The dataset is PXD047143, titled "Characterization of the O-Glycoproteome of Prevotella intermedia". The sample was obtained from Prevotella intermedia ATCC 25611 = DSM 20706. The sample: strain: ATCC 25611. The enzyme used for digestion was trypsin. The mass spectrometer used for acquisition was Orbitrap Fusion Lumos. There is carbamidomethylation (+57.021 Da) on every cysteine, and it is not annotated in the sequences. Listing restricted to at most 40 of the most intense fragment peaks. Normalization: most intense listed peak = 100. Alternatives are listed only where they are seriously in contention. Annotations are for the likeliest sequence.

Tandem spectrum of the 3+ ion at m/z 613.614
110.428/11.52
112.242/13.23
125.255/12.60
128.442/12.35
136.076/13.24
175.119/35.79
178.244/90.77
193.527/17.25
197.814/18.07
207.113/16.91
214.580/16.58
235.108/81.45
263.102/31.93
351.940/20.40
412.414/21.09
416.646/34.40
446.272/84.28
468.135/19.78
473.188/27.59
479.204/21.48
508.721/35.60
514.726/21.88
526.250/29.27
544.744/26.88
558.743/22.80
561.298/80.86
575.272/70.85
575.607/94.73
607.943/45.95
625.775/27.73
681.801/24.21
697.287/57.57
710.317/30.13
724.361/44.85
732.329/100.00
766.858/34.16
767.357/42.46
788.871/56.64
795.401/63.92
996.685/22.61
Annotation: y13++ 732.329; y15+++ isotope 575.607; y4 446.272; a2 235.108; y5 561.298; y15+++ 575.272; y7 795.401; y14++ 788.871; parent-NH3+++ 607.943; y6 724.361; y1 175.119; b2 263.102; y14+++ 526.250; y12++ 681.801; Y immonium 136.076
Shortlist:
- DFITMGELVAYDAISR with a calcium ion in place of two protons (+37.947 Da); the site is not settled (90%)
From protein: succinate dehydrogenase (sdhA, A0A0S3UKA6)
Residues: 582-597
Neutral mass: 1837.820 Da